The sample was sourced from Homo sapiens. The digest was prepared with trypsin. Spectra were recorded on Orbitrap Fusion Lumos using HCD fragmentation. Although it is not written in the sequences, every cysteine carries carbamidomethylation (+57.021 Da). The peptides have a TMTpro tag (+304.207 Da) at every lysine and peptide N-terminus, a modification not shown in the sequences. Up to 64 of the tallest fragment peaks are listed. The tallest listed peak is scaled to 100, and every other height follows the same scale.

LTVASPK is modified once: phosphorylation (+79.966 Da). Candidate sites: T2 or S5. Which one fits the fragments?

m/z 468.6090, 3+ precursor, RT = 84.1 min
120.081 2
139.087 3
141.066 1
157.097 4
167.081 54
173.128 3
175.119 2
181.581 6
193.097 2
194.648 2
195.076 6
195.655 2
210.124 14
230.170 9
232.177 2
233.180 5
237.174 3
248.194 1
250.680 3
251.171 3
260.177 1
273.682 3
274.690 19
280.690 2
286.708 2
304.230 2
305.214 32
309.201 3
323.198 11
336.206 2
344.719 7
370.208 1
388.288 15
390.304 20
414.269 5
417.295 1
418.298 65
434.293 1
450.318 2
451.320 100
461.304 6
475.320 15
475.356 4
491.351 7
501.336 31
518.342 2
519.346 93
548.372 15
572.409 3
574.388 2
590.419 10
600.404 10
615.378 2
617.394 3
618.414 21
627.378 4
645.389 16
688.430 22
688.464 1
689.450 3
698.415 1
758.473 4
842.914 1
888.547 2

The site that agrees with b2 at 519.346, b3 at 618.414 and b4 at 689.450 is S5 and not T2. The modification sits at S5, so the peptide is LTVAS(ph)PK.

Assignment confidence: 99%
Annotated peaks:
  274.690 y2++
  305.214 whole tag
  309.201 y3-H3PO4++
  344.719 y4-H3PO4++
  390.304 a1
  418.298 b1
  434.293 y1-NH3
  451.320 y1
  491.351 a2
  501.336 b2-H2O
  519.346 b2
  548.372 y2
  590.419 a3
  600.404 b3-H2O
  617.394 y3-H3PO4
  618.414 b3
  688.430 y4-H3PO4
  689.450 b4
  758.473 b5-H3PO4
  888.547 y6-H3PO4